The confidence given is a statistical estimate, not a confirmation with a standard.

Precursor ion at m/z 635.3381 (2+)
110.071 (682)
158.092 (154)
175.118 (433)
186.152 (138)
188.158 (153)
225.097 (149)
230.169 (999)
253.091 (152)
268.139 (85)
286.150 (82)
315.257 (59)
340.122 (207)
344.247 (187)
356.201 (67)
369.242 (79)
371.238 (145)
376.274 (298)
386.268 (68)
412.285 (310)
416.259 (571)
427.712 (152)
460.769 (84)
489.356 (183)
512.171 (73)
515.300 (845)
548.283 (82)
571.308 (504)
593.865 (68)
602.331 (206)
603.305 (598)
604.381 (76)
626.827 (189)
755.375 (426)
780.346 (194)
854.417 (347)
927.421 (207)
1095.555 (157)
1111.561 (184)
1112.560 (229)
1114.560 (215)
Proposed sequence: [+229.1629]-LGDSHDLQR
Chance of being right: 0.99
Close rivals: none close
Mods: a TMT 6/10/11-plex tag on the N-terminus
Molecular formula: C50[13C]4H89N16[15N]O18
Calculated mass: 1268.6676 Da
Matched intensity: 61%
Backbone bonds with an ion: 5 of 8
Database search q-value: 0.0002
Neutral mass: 1268.662 Da
Residues whose order the peaks leave open: G2-D3, H5-D6, L7-Q8
Explained peaks: immonium H (110.071); y(1)-NH3 (158.092); y(1) (175.118); int(SH) (225.097); tag ion (230.169); int(HD) (253.091); y(2)-NH3 (286.150); a(1) (315.257); int(DSH) (340.122); y(3) (416.259); b(6)^2+ (427.712); b(3) (515.300); b(8)^2+ (548.283); b(4) (602.331); precursor-NH3^2+ (626.827); y(6) (755.375); b(6) (854.417); y(8) (927.421); b(8) (1095.555)

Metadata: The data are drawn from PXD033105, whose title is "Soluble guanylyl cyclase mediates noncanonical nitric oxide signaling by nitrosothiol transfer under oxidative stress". The study's record names Mus musculus and Rattus norvegicus. Proteolysis: trypsin. The experiment used Q Exactive HF as its mass spectrometer.